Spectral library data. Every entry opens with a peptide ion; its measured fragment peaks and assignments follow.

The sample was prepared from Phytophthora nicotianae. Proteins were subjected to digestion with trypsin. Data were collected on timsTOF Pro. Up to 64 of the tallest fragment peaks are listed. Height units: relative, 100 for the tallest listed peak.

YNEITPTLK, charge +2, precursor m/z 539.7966
Mz:233.093, rel:6
Mz:278.115, rel:11, ann:b(2)
Mz:300.154, rel:4, ann:internal TPT
Mz:325.167, rel:3
Mz:335.171, rel:5
Mz:341.219, rel:7
Mz:353.178, rel:3
Mz:390.138, rel:8
Mz:395.230, rel:4
Mz:401.181, rel:3
Mz:407.158, rel:14, ann:b(3)
Mz:411.214, rel:4
Mz:423.215, rel:3
Mz:438.273, rel:26
Mz:441.229, rel:4
Mz:457.221, rel:3
Mz:458.302, rel:38, ann:y(4)
Mz:475.223, rel:18
Mz:478.240, rel:3
Mz:492.250, rel:4
Mz:502.231, rel:16, ann:b(4)-H2O
Mz:508.204, rel:3
Mz:513.297, rel:3
Mz:515.317, rel:4
Mz:520.258, rel:7
Mz:521.190, rel:4
Mz:530.791, rel:3, ann:precursor-H2O²⁺
Mz:532.275, rel:7
Mz:551.356, rel:5
Mz:559.347, rel:76, ann:y(5)
Mz:604.266, rel:6, ann:b(5)-NH3
Mz:611.327, rel:3
Mz:621.302, rel:5
Mz:641.324, rel:3
Mz:649.297, rel:13
Mz:669.329, rel:5
Mz:672.430, rel:65, ann:y(6)
Mz:677.313, rel:3
Mz:704.336, rel:16
Mz:706.319, rel:14
Mz:714.436, rel:3
Mz:757.421, rel:3
Mz:775.333, rel:6
Mz:783.463, rel:13, ann:y(7)-H2O
Mz:787.404, rel:5
Mz:792.389, rel:3
Mz:793.349, rel:8
Mz:801.474, rel:100, ann:y(7)
Mz:842.507, rel:5
Mz:846.463, rel:3
Mz:851.397, rel:14
Mz:879.495, rel:10
Mz:881.472, rel:3
Mz:882.446, rel:9
Mz:890.380, rel:5
Mz:898.505, rel:21
Mz:907.399, rel:27
Mz:915.519, rel:64, ann:y(8)
Mz:1015.563, rel:5
Mz:1042.470, rel:7
Mz:1044.510, rel:5
Mz:1061.551, rel:6
Mz:1070.447, rel:17
Mz:1079.528, rel:33
Reliability: secure

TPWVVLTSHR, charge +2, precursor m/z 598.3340
Mz:286.152, rel:2
Mz:312.170, rel:2
Mz:367.188, rel:1, ann:b(3)-H2O
Mz:383.215, rel:5, ann:internal PWV
Mz:385.194, rel:6, ann:b(3)
Mz:399.215, rel:2, ann:y(3)
Mz:440.230, rel:1
Mz:456.263, rel:2, ann:a(4)
Mz:483.246, rel:1, ann:y(4)-NH3
Mz:484.258, rel:10, ann:b(4)
Mz:499.299, rel:2
Mz:499.792, rel:3
Mz:500.264, rel:13, ann:y(4)
Mz:529.306, rel:2
Mz:539.322, rel:2
Mz:548.316, rel:9
Mz:566.318, rel:1
Mz:583.334, rel:6, ann:b(5)
Mz:589.330, rel:5, ann:precursor-H2O²⁺
Mz:596.349, rel:1
Mz:613.348, rel:21, ann:y(5)
Mz:688.300, rel:1
Mz:695.399, rel:3, ann:y(6)-NH3
Mz:700.371, rel:6
Mz:712.414, rel:50, ann:y(6)
Mz:811.486, rel:38, ann:y(7)
Mz:884.496, rel:2, ann:b(8)
Mz:981.545, rel:3
Mz:997.572, rel:21, ann:y(8)
Mz:999.547, rel:21
Mz:1021.578, rel:2, ann:b(9)
Mz:1094.625, rel:27, ann:y(9)
Mz:1151.659, rel:6
Mz:1179.660, rel:3
Mz:1195.665, rel:100
Mz:1195.911, rel:2
Reliability: secure

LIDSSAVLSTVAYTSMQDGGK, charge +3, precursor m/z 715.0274
Mz:261.156, rel:6, ann:y(3)
Mz:361.137, rel:4, ann:internal DSSA
Mz:376.166, rel:5
Mz:401.243, rel:5, ann:internal VLST
Mz:455.203, rel:4
Mz:460.206, rel:11
Mz:471.270, rel:6
Mz:477.268, rel:4
Mz:486.226, rel:10, ann:y(5)-H2O
Mz:504.247, rel:10, ann:y(5)
Mz:530.212, rel:5
Mz:544.308, rel:5
Mz:555.288, rel:5
Mz:559.316, rel:5, ann:a(6)
Mz:561.277, rel:5
Mz:569.301, rel:8, ann:b(6)-H2O
Mz:573.290, rel:25
Mz:579.325, rel:8
Mz:587.303, rel:7, ann:b(6)
Mz:635.290, rel:26, ann:y(6)
Mz:640.373, rel:4
Mz:642.324, rel:6
Mz:658.372, rel:6
Mz:660.328, rel:6
Mz:668.371, rel:8, ann:b(7)-H2O
Mz:669.366, rel:4
Mz:684.437, rel:5
Mz:686.376, rel:46, ann:b(7)
Mz:689.402, rel:5
Mz:722.318, rel:86, ann:y(7)
Mz:722.444, rel:4
Mz:724.339, rel:6
Mz:726.349, rel:8
Mz:730.411, rel:5
Mz:739.359, rel:8
Mz:743.354, rel:12
Mz:755.396, rel:9
Mz:756.464, rel:5
Mz:762.377, rel:4
Mz:785.474, rel:5
Mz:799.463, rel:12, ann:b(8)
Mz:807.364, rel:4
Mz:823.365, rel:76, ann:y(8)
Mz:827.374, rel:5
Mz:842.427, rel:11
Mz:856.455, rel:8
Mz:868.491, rel:16, ann:b(9)-H2O
Mz:884.523, rel:17
Mz:886.505, rel:18, ann:b(9)
Mz:933.462, rel:5
Mz:951.526, rel:38
Mz:968.410, rel:7, ann:y(9)-H2O
Mz:969.533, rel:34, ann:b(10)-H2O
Mz:986.431, rel:100, ann:y(9)
Mz:989.524, rel:7
Mz:1039.459, rel:10, ann:y(10)-H2O
Mz:1057.469, rel:86, ann:y(10)
Mz:1068.605, rel:43, ann:b(11)-H2O
Mz:1071.547, rel:7
Mz:1156.534, rel:12, ann:y(11)
Mz:1157.639, rel:20, ann:b(12)
Mz:1214.702, rel:4
Mz:1344.616, rel:6, ann:y(13)
Mz:1432.718, rel:9
Reliability: secure